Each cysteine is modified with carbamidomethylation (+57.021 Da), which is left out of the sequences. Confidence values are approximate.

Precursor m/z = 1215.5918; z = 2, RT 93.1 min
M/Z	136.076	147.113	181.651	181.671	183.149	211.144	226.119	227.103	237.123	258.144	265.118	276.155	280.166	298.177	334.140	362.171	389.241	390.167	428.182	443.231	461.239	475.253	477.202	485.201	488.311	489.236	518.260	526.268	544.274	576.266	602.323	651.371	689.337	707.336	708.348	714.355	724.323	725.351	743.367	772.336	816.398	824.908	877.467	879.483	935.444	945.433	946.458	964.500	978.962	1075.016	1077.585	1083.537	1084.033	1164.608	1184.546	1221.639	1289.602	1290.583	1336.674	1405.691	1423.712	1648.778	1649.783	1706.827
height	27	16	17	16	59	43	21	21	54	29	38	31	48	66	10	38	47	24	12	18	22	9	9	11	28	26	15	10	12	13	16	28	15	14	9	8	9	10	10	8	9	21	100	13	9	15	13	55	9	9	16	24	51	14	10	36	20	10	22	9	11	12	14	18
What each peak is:
- y1, 147.11
- y2, 276.16
- y3, 389.24
- y4, 488.31
- y5, 651.37
- y7, 877.47
- y8, 964.50
- y9, 1077.59
- y10, 1164.61
- y11, 1221.64
- y12, 1336.67
- y13, 1423.71
- y15++, 824.91
- y20++, 1083.54
- b2, 265.12
- b3, 362.17
- b4, 475.25
- b6, 725.35
- y2-H2O, 258.14
- y11-H2O++, 602.32
- y13-H2O, 1405.69
- y15-NH3++, 816.40
- y20-NH3++, 1075.02
- b5-H2O, 544.27
- b6-H2O, 707.34
- a2, 237.12
- internal PL-CO, 183.15
- internal PL, 211.14
- internal PQ, 226.12
- internal PE, 227.10
- internal PLS-H2O, 280.17
- internal PLS, 298.18
- internal PEY, 390.17
- internal YPLS, 461.24
- internal SPEY, 477.20
- internal PQSDG, 485.20
- internal PEYV, 489.24
- internal PLSYG, 518.26
- imm Y, 136.08
- y20++ isotope, 1084.03
Peptide: TYPLSYGPQSDGSLSPEYVIEK
Probability correct: 0.99
Close rivals: none in contention
PTMs: none
Formula: C110H164N24O38
Monoisotopic mass: 2429.1638 Da
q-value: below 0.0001
Residues whose order the peaks leave open: T1-Y2, S5-Y6, P8-Q9, P16-E17

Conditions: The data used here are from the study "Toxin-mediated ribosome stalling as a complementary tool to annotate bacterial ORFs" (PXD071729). The sample was sourced from Mycobacterium tuberculosis H37Rv. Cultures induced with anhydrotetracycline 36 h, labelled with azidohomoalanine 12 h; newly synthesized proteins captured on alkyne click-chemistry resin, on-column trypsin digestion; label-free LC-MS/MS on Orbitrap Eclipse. The digesting enzyme was trypsin. Mass spectrometer: Orbitrap Eclipse.